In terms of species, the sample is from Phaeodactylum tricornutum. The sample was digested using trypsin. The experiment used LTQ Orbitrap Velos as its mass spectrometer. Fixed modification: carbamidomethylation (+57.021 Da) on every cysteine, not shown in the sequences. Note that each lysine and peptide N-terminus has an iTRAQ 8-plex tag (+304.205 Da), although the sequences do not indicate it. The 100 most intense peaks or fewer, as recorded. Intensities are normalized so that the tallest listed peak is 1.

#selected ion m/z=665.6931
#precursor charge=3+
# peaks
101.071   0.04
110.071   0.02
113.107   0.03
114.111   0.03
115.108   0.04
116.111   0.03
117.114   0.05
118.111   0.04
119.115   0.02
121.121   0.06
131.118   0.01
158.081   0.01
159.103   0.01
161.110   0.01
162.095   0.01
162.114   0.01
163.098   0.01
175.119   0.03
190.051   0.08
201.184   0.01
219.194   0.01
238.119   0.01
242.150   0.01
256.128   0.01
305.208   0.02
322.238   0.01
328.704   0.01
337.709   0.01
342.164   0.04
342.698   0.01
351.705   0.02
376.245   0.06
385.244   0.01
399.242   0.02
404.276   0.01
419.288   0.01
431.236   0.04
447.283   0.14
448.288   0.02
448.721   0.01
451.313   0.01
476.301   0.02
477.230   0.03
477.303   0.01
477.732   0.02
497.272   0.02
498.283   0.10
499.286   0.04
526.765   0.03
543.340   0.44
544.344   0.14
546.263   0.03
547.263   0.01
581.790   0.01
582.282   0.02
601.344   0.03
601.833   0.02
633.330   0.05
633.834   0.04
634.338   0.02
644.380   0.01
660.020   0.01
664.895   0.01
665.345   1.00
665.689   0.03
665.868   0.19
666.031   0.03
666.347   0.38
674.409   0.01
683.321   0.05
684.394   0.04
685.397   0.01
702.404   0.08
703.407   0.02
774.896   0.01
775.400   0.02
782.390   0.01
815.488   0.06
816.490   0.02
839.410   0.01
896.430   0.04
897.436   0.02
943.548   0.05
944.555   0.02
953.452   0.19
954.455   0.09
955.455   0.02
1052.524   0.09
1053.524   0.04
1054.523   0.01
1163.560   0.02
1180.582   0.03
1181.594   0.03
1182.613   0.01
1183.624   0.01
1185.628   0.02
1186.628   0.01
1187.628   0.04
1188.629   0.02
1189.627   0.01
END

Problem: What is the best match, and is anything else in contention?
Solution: AAPGTLQVGGGVHDANAR
Probability: 99%

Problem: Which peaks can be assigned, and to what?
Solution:
| m/z | ion |
|---|---|
| 101.071 | Imm-Q |
| 110.071 | Imm-H |
| 113.107 | reporter ion |
| 114.111 | reporter ion |
| 115.108 | reporter ion |
| 116.111 | reporter ion |
| 117.114 | reporter ion |
| 118.111 | reporter ion |
| 119.115 | reporter ion |
| 121.121 | reporter ion |
| 175.119 | y1 |
| 238.119 | internal PGT-H2O |
| 242.150 | internal LQ |
| 256.128 | internal PGT |
| 342.164 | y6++ |
| 376.245 | b1 |
| 419.288 | a2 |
| 431.236 | y4 |
| 447.283 | b2 |
| 448.288 | b2 isotope |
| 448.721 | y9++ |
| 477.230 | y10++ |
| 477.732 | y10++ isotope |
| 497.272 | internal PGTLQ |
| 526.765 | y11++ |
| 546.263 | y5 |
| 547.263 | y5 isotope |
| 581.790 | y12-H2O++ |
| 582.282 | y12-NH3++ |
| 660.020 | p-NH3+++ |
| 665.689 | p+++ |
| 674.409 | a5 |
| 683.321 | y6 |
| 684.394 | b5-H2O |
| 685.397 | b5-H2O isotope |
| 702.404 | b5 |
| 703.407 | b5 isotope |
| 774.896 | y16++ |
| 775.400 | y16++ isotope |
| 782.390 | y7 |
| 815.488 | b6 |
| 816.490 | b6 isotope |
| 839.410 | y8 |
| 896.430 | y9 |
| 897.436 | y9 isotope |
| 943.548 | b7 |
| 944.555 | b7 isotope |
| 953.452 | y10 |
| 954.455 | y10 isotope |
| 955.455 | y10 2nd isotope |
| 1052.524 | y11 |
| 1053.524 | y11 isotope |
| 1054.523 | y11 2nd isotope |
| 1163.560 | y12-NH3 |
| 1180.582 | y12 |
| 1181.594 | y12 isotope |

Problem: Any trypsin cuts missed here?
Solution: No missed cleavages.

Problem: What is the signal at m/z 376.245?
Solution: Assignment for m/z 376.245: b1, i.e. the first residue (A), charge 1+.

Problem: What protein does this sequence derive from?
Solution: 1-(5-phosphoribosyl)-5-[(5-phosphoribosylamino)methylideneamino]imidazole-4-carboxamideisomerase (PHATRDRAFT_50453, B7GE60), residues 88 to 105.